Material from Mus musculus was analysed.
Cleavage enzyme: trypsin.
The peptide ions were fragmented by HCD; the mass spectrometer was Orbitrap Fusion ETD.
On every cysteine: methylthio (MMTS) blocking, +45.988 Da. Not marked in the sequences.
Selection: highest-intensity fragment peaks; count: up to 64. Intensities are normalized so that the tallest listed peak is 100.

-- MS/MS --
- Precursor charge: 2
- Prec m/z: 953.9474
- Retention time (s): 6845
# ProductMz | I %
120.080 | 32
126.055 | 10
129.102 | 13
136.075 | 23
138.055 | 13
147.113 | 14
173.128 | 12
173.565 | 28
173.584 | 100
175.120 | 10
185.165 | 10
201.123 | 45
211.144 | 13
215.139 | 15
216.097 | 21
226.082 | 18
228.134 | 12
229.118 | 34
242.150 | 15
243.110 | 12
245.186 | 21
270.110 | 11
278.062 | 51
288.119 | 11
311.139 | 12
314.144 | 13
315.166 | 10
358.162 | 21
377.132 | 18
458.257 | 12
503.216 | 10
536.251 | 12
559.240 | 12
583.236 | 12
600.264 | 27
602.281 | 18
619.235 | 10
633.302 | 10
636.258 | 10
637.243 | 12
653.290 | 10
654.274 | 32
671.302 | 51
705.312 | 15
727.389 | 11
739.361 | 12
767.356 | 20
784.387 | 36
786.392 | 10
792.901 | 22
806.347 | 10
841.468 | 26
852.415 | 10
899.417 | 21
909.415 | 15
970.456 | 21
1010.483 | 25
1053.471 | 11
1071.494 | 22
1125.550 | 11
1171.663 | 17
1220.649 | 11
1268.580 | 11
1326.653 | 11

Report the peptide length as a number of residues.
A total of 17 residues.

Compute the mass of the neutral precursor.
The neutral mass is 1905.880 Da, from (m/z − 1.00728) × 2.

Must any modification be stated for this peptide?
None.

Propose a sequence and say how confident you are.
DLENQALDATSQVCQIL
Reliability: firm, 99%

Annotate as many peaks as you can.
671.302: b6
201.123: a2
784.387: b7
229.118: b2
654.274: b6-17
600.264: b5
1071.494: b10
245.186: y2
899.417: b8
358.162: b3
970.456: b9
767.356: b7-17
377.132: internal QVC
314.144: internal NQA
583.236: b5-17
270.110: internal DAT-18
288.119: internal DAT
1268.580: b12-18
315.166: internal SQV
653.290: b6-18

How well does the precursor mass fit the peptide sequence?
A theoretical m/z of 953.9479 puts the error at -0.5 ppm.

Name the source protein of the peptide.
Uncharacterized protein (A0ABJ3HPG1), residues 78 to 94 (shared; other genes: 1).

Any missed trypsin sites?
None were missed.

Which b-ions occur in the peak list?
b2, b3, b5, b6, b7, b8, b9 and b10.